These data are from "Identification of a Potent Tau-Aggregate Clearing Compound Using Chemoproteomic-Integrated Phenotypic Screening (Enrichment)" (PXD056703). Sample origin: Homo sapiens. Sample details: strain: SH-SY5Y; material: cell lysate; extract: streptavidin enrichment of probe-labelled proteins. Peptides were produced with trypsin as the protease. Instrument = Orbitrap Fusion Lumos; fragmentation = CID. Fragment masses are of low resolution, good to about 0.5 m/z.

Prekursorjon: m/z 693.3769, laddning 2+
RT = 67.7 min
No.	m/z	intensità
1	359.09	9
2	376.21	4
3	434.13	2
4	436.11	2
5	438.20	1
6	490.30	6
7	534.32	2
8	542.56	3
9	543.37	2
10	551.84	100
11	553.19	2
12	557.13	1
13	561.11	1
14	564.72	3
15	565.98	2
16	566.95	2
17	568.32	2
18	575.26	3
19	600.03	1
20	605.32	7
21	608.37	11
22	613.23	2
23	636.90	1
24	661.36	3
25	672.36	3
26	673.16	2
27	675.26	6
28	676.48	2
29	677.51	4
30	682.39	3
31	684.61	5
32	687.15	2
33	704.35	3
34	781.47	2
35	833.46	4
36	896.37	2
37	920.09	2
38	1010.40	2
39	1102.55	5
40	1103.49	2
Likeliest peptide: LGLPGDEVDNK[TMT6plex]
Chance of being right: 0.99
Close rivals: -
Chemical formula: C57[13C]4H101N14[15N]O21 | Precursor mass error: -0.6 ppm | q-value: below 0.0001 | Precursor neutral mass: 1384.739 Da | Residues the ladder does not order: L1-G2, P4-D6
Annotation: 376.21: y1 | 490.30: y2 | 605.32: y3 | 704.35: y4 | 833.46: y5 | 1102.55: y8 | 551.84: y8++ | 608.37: y9++ | 682.39: b7 | 896.37: b9 | 359.09: y1-NH3 | 1103.49: y8 isotope